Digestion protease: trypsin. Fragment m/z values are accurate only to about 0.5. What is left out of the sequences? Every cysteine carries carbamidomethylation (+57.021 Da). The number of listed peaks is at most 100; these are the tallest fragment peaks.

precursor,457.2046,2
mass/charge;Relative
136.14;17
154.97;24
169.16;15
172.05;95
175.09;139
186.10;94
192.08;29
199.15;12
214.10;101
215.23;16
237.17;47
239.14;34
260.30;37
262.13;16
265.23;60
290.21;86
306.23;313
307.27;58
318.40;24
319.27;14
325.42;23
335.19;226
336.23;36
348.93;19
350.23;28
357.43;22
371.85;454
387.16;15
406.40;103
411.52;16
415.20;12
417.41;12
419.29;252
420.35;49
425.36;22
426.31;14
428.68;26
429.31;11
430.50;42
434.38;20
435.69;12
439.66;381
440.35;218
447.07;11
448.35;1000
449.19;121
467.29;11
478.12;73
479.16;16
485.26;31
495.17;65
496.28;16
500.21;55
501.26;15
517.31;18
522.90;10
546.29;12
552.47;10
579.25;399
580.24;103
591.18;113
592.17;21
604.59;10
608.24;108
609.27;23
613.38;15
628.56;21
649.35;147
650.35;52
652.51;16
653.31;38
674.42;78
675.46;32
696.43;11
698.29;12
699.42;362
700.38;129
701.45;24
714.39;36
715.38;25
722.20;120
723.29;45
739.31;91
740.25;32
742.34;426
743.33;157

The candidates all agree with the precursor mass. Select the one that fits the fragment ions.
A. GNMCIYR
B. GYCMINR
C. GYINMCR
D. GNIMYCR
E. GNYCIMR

Pick E, GNYCIMR.

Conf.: 99%
Explained peaks:
- b2-NH3, 154.97
- b2, 172.05
- y1, 175.09
- y4 2+, 290.21
- y2, 306.23
- b3, 335.19
- y5 2+, 371.85
- y3, 419.29
- y3 13C, 420.35
- y6 2+, 428.68
- precursor-H2O 2+, 448.35
- b4-NH3, 478.12
- b4-NH3 13C, 479.16
- b4, 495.17
- b4 13C, 496.28
- y4, 579.25
- y4 13C, 580.24
- b5-NH3, 591.18
- b5-NH3 13C, 592.17
- b5, 608.24
- b5 13C, 609.27
- b6-NH3, 722.20
- b6-NH3 13C, 723.29
- b6, 739.31
- b6 13C, 740.25
- y5, 742.34
- y5 13C, 743.33